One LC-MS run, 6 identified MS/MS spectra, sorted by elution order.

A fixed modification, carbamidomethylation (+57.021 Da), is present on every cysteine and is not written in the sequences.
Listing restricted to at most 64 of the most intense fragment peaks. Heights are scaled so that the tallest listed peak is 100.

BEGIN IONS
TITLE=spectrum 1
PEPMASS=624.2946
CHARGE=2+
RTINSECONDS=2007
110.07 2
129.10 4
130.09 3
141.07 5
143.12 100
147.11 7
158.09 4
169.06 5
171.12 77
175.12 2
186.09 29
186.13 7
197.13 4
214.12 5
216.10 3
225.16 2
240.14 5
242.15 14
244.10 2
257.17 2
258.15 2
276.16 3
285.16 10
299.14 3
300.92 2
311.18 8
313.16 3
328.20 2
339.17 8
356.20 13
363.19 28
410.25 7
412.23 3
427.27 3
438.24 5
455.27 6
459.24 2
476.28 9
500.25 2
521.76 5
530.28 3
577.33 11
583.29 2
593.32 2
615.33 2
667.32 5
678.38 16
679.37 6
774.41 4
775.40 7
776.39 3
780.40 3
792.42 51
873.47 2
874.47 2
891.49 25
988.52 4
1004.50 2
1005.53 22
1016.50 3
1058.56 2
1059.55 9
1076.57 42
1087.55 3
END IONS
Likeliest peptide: DQSHLSFEER
Assignment confidence: strong
Precursor mass error: +13.5 ppm; Share of listed intensity explained: 4%; Protein: Uridine kinase (udk, A0A1D2KAC8); Protein's organism: Brochothrix thermosphacta
Peak labels:
110.07	imm H
158.09	y1-NH3
175.12	y1
216.10	a2
244.10	b2
459.24	y7 2+
667.32	y5
780.40	y6
1004.50	y8
Likely also present: AVANVNTTISEK (2+, m/z 623.84): y1 147.11, b2 171.12, b3 242.15, y2 276.16, b4 356.20, y3 363.19, b5 455.27, y4 476.28, y5 577.33, y6 678.38, y7 792.42, y8 891.49, y9 1005.53, y10 1076.57

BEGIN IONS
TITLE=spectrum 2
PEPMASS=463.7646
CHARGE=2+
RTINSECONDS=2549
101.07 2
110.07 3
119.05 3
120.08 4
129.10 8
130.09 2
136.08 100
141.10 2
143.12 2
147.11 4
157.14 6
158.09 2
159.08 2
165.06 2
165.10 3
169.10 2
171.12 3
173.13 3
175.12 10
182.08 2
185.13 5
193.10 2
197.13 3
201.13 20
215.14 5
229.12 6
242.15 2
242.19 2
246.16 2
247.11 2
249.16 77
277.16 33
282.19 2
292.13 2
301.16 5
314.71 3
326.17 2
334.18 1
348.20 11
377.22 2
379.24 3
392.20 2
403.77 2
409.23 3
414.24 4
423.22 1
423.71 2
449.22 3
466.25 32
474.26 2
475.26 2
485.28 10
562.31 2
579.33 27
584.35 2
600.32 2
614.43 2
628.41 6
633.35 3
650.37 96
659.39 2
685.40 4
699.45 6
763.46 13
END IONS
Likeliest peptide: YLALGYAR
Assignment confidence: very strong
Precursor mass error: +13.5 ppm; Share of listed intensity explained: 75%
Peak labels:
136.08	imm Y
143.12	internal LG-CO
157.14	internal LA-CO
158.09	y1-NH3
171.12	internal LG
175.12	y1
185.13	internal LA
242.15	internal ALG
246.16	y2
249.16	a2
277.16	b2
292.13	internal GYA
334.18	internal LGY
348.20	b3
392.20	y3-NH3
409.23	y3
449.22	y4-NH3
466.25	y4
562.31	y5-NH3
579.33	y5
633.35	y6-NH3
650.37	y6
763.46	y7

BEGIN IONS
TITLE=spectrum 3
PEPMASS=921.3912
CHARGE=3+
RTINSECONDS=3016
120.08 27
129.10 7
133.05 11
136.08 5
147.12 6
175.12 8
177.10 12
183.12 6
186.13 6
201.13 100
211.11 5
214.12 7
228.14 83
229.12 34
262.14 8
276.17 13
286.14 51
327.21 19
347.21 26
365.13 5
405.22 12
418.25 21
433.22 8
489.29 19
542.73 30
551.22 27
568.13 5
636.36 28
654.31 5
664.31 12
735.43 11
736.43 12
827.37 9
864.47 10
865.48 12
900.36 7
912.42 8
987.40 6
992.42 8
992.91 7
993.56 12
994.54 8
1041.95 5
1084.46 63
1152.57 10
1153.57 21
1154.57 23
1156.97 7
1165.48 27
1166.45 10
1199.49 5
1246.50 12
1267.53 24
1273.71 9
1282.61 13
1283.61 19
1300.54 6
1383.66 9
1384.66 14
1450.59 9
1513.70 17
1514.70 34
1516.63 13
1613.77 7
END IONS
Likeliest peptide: DLGFCSVCGHITDTDPCYICEDK
Assignment confidence: very strong
Precursor mass error: +14.1 ppm; Share of listed intensity explained: 49%; Protein: Recombination protein RecR (recR, A0A1D2KF78); Protein's organism: Brochothrix thermosphacta
Peak labels:
120.08	imm F
129.10	y1-H2O
133.05	imm C(cam)
136.08	imm Y
147.12	y1
201.13	a2
211.11	b2-H2O
229.12	b2
262.14	y2
286.14	b3
365.13	internal GFC
405.22	a4
433.22	b4
542.73	y8 2+
551.22	y4
664.31	y5
827.37	y6
987.40	y7
992.42	y16 2+
1041.95	y17 2+
1084.46	y8
1156.97	y19-NH3 2+
1165.48	y19 2+
1199.49	y9
1267.53	y21 2+
1300.54	y10
1516.63	y12

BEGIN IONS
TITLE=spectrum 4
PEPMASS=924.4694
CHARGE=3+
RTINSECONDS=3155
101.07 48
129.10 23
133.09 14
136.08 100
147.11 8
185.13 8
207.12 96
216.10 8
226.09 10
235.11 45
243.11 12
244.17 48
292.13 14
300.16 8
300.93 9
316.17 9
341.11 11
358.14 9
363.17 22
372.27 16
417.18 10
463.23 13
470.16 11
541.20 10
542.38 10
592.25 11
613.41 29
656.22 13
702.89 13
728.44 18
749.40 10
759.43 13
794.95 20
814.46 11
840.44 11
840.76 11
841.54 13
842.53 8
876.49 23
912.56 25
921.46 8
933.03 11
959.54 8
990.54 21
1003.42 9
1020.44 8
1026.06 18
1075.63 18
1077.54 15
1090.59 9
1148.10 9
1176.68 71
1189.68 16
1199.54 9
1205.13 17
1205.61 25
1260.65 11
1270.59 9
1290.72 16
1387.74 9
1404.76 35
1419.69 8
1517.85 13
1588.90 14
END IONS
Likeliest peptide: AYQNDEADLYAINTNYALDAGLKPK
Assignment confidence: very strong
Precursor mass error: +14.9 ppm; Share of listed intensity explained: 74%
Peak labels:
101.07	imm Q
129.10	y1-H2O
136.08	imm Y
147.11	y1
185.13	internal AI
207.12	a2
216.10	internal NT
235.11	b2
243.11	internal QN
244.17	y2
292.13	internal YQ
300.16	internal ADL
358.14	internal QND
363.17	b3
372.27	y3
463.23	internal ADLY
542.38	y5
592.25	b5
613.41	y6
702.89	y13 2+
728.44	y7
759.43	y14 2+
794.95	y15 2+
876.49	y16 2+
912.56	y9
933.03	y17 2+
990.54	y18 2+
1003.42	b9-NH3
1020.44	b9
1026.06	y19 2+
1075.63	y10
1090.59	y20 2+
1148.10	y21 2+
1189.68	y11
1205.13	y22 2+
1260.65	y23-NH3 2+
1290.72	y12
1387.74	y13-NH3
1404.76	y13
1517.85	y14
1588.90	y15

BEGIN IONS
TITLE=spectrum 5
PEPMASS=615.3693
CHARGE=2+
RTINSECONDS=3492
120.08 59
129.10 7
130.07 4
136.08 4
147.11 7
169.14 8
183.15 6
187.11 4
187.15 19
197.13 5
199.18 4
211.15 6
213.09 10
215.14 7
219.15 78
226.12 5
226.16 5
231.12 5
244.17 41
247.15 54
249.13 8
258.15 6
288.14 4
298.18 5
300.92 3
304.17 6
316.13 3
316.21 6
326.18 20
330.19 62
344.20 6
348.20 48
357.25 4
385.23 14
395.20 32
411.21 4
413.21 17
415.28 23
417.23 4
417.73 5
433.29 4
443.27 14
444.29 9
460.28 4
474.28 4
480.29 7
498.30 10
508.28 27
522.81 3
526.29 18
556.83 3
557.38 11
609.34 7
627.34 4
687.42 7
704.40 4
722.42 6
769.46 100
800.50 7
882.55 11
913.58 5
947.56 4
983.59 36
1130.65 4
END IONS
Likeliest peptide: VFTIPDISIPK
Assignment confidence: very strong
Precursor mass error: +14.1 ppm; Share of listed intensity explained: 75%; Protein: Tryptophan--tRNA ligase (trpS, A0A1D2LWH5); Protein's organism: Brochothrix thermosphacta
Peak labels:
120.08	imm F
129.10	y1-H2O
147.11	y1
183.15	internal IP-CO
187.15	internal TI-CO
197.13	internal TI-H2O
211.15	internal IP
213.09	internal PD
215.14	internal TI
219.15	a2
226.16	y2-H2O
231.12	internal FT-H2O
244.17	y2
247.15	b2
249.13	internal FT
298.18	internal SIP
326.18	internal IPD
330.19	b3-H2O
348.20	b3
357.25	y3
385.23	y7 2+
413.21	internal PDIS
443.27	b4-H2O
444.29	y4
526.29	internal PDISI
556.83	y10-H2O 2+
557.38	y5
769.46	y7
882.55	y8
983.59	y9
1130.65	y10

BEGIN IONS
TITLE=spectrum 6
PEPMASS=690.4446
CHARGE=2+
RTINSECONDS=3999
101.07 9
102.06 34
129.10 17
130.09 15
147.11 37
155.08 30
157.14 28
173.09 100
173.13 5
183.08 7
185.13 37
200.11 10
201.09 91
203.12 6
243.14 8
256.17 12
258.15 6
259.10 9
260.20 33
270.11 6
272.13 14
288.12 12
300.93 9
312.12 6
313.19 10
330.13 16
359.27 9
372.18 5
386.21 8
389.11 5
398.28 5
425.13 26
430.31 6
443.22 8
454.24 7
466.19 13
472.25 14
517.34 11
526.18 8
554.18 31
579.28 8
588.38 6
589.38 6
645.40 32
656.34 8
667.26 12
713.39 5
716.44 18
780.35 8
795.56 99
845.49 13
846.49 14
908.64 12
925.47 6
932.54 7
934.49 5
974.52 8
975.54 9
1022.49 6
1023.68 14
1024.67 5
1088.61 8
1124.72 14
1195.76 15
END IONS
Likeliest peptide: ALATDIPALILLR
Assignment confidence: strong
Precursor mass error: +14.4 ppm; Share of listed intensity explained: 25%
Peak labels:
157.14	a2
185.13	b2
256.17	b3
270.11	internal ATD-H2O
288.12	internal ATD
398.28	y7 2+
454.24	b5-H2O
472.25	b5
589.38	y11-H2O 2+
795.56	y7
908.64	y8
1124.72	y10
1195.76	y11

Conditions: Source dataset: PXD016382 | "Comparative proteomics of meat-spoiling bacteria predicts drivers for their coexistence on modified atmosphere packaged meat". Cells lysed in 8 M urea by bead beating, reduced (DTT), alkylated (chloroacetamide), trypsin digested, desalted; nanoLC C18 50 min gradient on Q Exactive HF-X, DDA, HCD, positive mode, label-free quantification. The sample: material: bacterial cells; medium: meat simulation medium; time: exponential growth phase. Digestion: trypsin. Data were collected with HCD fragmentation on Q Exactive HF-X.